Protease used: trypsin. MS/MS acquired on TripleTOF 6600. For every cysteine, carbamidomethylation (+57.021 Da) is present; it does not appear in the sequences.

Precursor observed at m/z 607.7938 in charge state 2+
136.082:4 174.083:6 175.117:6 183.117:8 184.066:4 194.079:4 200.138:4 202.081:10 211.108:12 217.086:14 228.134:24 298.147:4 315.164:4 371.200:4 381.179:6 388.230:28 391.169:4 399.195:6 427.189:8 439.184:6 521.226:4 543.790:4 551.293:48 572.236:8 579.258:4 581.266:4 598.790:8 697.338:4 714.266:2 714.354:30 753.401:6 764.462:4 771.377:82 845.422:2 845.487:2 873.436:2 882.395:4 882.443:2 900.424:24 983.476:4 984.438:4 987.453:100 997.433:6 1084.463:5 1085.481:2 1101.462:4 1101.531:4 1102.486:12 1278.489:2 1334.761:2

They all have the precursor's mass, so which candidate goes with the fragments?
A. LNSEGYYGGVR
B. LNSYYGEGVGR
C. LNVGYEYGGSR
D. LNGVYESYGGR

A = LNSEGYYGGVR.

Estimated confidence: 99%
Interpreted peaks: [(175.117, "y(1)+ +R"), (388.230, "y(4)+ +GGV"), (551.293, "y(5)+ +Y"), (714.354, "y(6)+ +Y"), (771.377, "y(7)+ +G"), (900.424, "y(8)+ +E"), (987.453, "y(9)+ +S"), (228.134, "b(2)+ +LN"), (315.164, "b(3)+ +S"), (371.200, "y(4)-NH3+"), (697.338, "y(6)-NH3+"), (1084.463, "y(10)-NH3+"), (211.108, "b(2)-NH3+"), (200.138, "a(2)+"), (598.790, "prec-H2O++"), (202.081, "internal-NS")]